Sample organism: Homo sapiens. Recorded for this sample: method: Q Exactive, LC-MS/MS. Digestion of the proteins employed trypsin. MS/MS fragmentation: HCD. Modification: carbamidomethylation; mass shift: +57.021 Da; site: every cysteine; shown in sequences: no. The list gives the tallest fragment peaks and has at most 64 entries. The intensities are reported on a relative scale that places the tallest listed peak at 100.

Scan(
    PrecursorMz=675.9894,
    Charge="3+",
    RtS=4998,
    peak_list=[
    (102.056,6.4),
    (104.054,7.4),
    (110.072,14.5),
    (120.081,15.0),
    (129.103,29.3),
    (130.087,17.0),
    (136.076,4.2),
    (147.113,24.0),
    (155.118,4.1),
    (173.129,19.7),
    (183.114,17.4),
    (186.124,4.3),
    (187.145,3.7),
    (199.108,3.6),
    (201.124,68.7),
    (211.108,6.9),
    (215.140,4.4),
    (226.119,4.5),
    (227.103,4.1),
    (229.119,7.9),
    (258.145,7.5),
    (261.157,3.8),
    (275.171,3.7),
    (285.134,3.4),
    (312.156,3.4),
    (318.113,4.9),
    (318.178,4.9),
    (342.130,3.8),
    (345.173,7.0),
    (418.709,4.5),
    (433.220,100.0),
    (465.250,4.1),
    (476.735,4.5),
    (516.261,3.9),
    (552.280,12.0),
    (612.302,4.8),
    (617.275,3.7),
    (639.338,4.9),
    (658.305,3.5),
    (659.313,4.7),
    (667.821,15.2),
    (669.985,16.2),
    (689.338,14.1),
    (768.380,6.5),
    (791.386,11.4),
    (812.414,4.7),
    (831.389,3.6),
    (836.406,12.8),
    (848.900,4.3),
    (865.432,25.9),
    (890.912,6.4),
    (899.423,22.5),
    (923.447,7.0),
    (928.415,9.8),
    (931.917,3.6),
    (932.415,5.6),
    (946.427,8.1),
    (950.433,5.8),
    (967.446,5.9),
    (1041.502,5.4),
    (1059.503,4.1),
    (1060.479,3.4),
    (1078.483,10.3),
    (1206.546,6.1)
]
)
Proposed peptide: EVTDSRSGNIMFHSFGNK (confidence 99%)
Formula: C86H132N26O29S; Share of listed intensity explained: 55%; Cleavages seen: 12 of 17; Protein: Acetyl-CoA carboxylase 2 (ACACB, O00763); Species: Homo sapiens; Stretches of unproven order: E1-V2, S5-N9
Labelled peaks: 201.124 = a2, 129.103 = y1-H2O, 147.113 = y1, 899.423 = y16^2, 130.087 = y1-NH3, 669.985 = precursor-H2O^3, 120.081 = immonium F, 110.072 = immonium H, 689.338 = y6, 836.406 = y7, 552.280 = y5, 791.386 = y14^2, 928.415 = b9-H2O, 946.427 = b9, 229.119 = b2, 104.054 = immonium M, 345.173 = y6^2, 211.108 = b2-H2O, 890.912 = y16-NH3^2, 102.056 = a1, 967.446 = y8, 932.415 = b17-NH3^2 iso1, 1041.502 = b10-H2O, 318.178 = y3, 418.709 = y7^2, 848.900 = y15^2, 465.250 = y4, 1059.503 = b10, 261.157 = y2, 931.917 = b17-NH3^2, 285.134 = int. FH, 312.156 = b3-H2O